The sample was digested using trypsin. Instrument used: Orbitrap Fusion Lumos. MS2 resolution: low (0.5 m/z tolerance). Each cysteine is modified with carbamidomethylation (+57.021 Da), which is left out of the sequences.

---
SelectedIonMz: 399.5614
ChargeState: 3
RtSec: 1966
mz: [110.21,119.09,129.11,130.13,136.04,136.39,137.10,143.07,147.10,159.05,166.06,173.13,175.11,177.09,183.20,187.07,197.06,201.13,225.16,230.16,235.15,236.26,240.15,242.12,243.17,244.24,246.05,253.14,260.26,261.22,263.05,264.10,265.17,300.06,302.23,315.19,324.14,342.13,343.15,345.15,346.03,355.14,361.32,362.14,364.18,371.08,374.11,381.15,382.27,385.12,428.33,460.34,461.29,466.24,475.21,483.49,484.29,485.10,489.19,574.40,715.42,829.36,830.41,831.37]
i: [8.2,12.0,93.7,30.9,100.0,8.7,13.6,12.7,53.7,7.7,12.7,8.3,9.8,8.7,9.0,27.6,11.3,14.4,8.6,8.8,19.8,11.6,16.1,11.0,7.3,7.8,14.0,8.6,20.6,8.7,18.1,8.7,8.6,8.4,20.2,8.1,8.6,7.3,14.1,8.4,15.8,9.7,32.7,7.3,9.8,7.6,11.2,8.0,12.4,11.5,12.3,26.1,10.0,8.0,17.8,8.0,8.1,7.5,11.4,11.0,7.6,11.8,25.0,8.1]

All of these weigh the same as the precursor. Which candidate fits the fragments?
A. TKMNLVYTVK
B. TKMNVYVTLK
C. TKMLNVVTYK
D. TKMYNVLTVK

B = TKMNVYVTLK. Number of matched b and y ions: 6 for A, 9 for B, 5 for C and 7 for D.

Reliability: 99%
Identified fragments: 129.11 [y1-18]; 136.04 [imm. Y]; 147.10 [y1]; 230.16 [b2]; 260.26 [y2]; 361.32 [y3]; 362.14 [y3 M+1]; 460.34 [y4]; 461.29 [y4 M+1]; 475.21 [b4]; 484.29 [y8(2+)]; 574.40 [b5]